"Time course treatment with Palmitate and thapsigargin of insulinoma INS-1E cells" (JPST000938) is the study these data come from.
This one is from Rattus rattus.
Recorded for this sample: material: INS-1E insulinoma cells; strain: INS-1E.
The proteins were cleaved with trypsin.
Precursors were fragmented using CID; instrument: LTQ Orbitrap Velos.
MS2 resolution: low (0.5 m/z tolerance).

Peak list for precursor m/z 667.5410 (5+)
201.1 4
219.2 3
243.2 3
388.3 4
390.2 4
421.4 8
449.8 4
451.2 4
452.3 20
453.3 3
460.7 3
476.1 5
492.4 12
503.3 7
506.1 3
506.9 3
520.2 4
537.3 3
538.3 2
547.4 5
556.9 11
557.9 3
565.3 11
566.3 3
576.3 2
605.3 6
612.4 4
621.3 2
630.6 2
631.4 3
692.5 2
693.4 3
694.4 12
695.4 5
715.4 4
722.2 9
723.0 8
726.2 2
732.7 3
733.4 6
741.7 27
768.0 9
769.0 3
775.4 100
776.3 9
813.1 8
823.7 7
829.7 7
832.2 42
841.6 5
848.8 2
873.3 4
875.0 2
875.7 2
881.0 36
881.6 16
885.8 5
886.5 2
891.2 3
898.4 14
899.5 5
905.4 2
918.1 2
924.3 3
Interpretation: [+304.2054]-M[+15.9949]LEM[+15.9949]GITGPEGHVLSRPEELEAEAVFR (0.99)
Modifications: an iTRAQ 8-plex tag on the N-terminus, oxidation on M1 and oxidation on M4
Elemental formula: C137[13C]7H233N38[15N]O47S2
Matched intensity: 66%
Measured neutral mass: 3332.669 Da
Explained peaks: 421.4 [y3] | 452.3 [b1] | 453.3 [b1 isotope] | 492.4 [y4] | 537.3 [a2] | 556.9 [b7(2+)] | 565.3 [b2] | 566.3 [b2 isotope] | 621.3 [y5] | 692.5 [y6] | 694.4 [b3] | 695.4 [b3 isotope] | 741.7 [y20(3+)] | 775.4 [y21(3+)] | 813.1 [y22(3+)] | 832.2 [y23(3+)] | 841.6 [b4] | 881.0 [y24(3+)] | 881.6 [b21(3+)] | 898.4 [b5] | 899.5 [b5 isotope]